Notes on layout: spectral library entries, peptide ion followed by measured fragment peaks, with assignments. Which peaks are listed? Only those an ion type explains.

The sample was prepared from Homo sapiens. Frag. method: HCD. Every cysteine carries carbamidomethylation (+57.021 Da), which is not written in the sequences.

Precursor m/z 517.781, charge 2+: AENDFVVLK
* MZ = 102.055 intensity = 37 id = immonium E
* MZ = 120.081 intensity = 40 id = immonium F
* MZ = 129.102 intensity = 71 id = y(1)-H2O+
* MZ = 130.087 intensity = 19 id = y(1)-NH3+
* MZ = 147.113 intensity = 47 id = y(1)+
* MZ = 173.092 intensity = 100 id = a(2)+
* MZ = 201.088 intensity = 43 id = b(2)+
* MZ = 242.187 intensity = 7 id = y(2)-H2O+
* MZ = 260.197 intensity = 37 id = y(2)+
* MZ = 346.214 intensity = 8 id = internal FVV
* MZ = 359.265 intensity = 42 id = y(3)+
* MZ = 362.171 intensity = 12 id = internal DFV
* MZ = 377.146 intensity = 39 id = internal NDF
* MZ = 458.334 intensity = 19 id = y(4)+
* MZ = 476.214 intensity = 34 id = internal NDFV
* MZ = 605.403 intensity = 22 id = y(5)+
* MZ = 720.429 intensity = 22 id = y(6)+
* MZ = 817.446 intensity = 12 id = y(7)-NH3+
* MZ = 834.473 intensity = 68 id = y(7)+
* MZ = 963.513 intensity = 7 id = y(8)+
Match probability: 99%

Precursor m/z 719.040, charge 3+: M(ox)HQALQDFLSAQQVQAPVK
* MZ = 120.081 intensity = 67 id = immonium F
* MZ = 129.103 intensity = 11 id = y(1)-H2O+
* MZ = 130.087 intensity = 13 id = y(1)-NH3+
* MZ = 147.113 intensity = 33 id = y(1)+
* MZ = 159.077 intensity = 8 id = internal SA
* MZ = 169.134 intensity = 11 id = internal PV-CO
* MZ = 197.129 intensity = 6 id = internal PV
* MZ = 200.103 intensity = 9 id = internal QA
* MZ = 221.105 intensity = 12 id = b(2)-CH4SO+
* MZ = 235.108 intensity = 11 id = internal DF-CO
* MZ = 263.105 intensity = 8 id = internal DF
* MZ = 285.101 intensity = 11 id = b(2)+
* MZ = 343.235 intensity = 100 id = y(3)+
* MZ = 414.273 intensity = 78 id = y(4)+
* MZ = 420.690 intensity = 17 id = b(7)++
* MZ = 484.199 intensity = 19 id = b(4)+
* MZ = 525.308 intensity = 15 id = y(5)-NH3+
* MZ = 542.332 intensity = 41 id = y(5)+
* MZ = 597.284 intensity = 36 id = b(5)+
* MZ = 641.400 intensity = 85 id = y(6)+
* MZ = 725.338 intensity = 32 id = b(6)+
* MZ = 752.432 intensity = 18 id = y(7)-NH3+
* MZ = 769.460 intensity = 40 id = y(7)+
* MZ = 840.365 intensity = 54 id = b(7)+
* MZ = 880.494 intensity = 38 id = y(8)-NH3+
* MZ = 897.524 intensity = 33 id = y(8)+
* MZ = 968.549 intensity = 16 id = y(9)+
* MZ = 987.442 intensity = 34 id = b(8)+
* MZ = 1055.590 intensity = 54 id = y(10)+
* MZ = 1100.524 intensity = 14 id = b(9)+
Match probability: 99%

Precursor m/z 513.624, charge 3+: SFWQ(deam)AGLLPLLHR
* MZ = 183.149 intensity = 3 id = internal LP-CO
* MZ = 207.113 intensity = 57 id = a(2)+
* MZ = 211.144 intensity = 3 id = internal LP
* MZ = 235.107 intensity = 8 id = b(2)+
* MZ = 242.149 intensity = 8 id = internal AGL
* MZ = 251.151 intensity = 3 id = internal LH
* MZ = 258.108 intensity = 3 id = internal Q(deam)AG
* MZ = 288.134 intensity = 5 id = internal WQ(deam)-CO
* MZ = 312.178 intensity = 5 id = y(2)+
* MZ = 316.129 intensity = 9 id = internal WQ(deam)
* MZ = 318.203 intensity = 21 id = y(5)++
* MZ = 324.227 intensity = 1 id = internal LLP
* MZ = 355.233 intensity = 1 id = internal AGLL
* MZ = 371.193 intensity = 5 id = internal Q(deam)AGL
* MZ = 374.745 intensity = 4 id = y(6)++
* MZ = 387.165 intensity = 3 id = internal WQ(deam)A
* MZ = 421.187 intensity = 2 id = b(3)+
* MZ = 425.262 intensity = 12 id = y(3)+
* MZ = 459.798 intensity = 2 id = y(8)++
* MZ = 495.316 intensity = 4 id = y(9)++
* MZ = 538.348 intensity = 12 id = y(4)+
* MZ = 618.374 intensity = 2 id = y(5)-NH3+
* MZ = 635.399 intensity = 100 id = y(5)+
* MZ = 644.364 intensity = 6 id = y(11)-NH3++
* MZ = 652.879 intensity = 4 id = y(11)++
* MZ = 660.270 intensity = 3 id = b(6)-H2O+
* MZ = 678.289 intensity = 3 id = b(6)+
* MZ = 748.482 intensity = 21 id = y(6)+
* MZ = 791.374 intensity = 4 id = b(7)+
* MZ = 861.563 intensity = 4 id = y(7)+
* MZ = 918.593 intensity = 12 id = y(8)+
* MZ = 989.622 intensity = 24 id = y(9)+
* MZ = 1118.659 intensity = 4 id = y(10)+
Match probability: 99%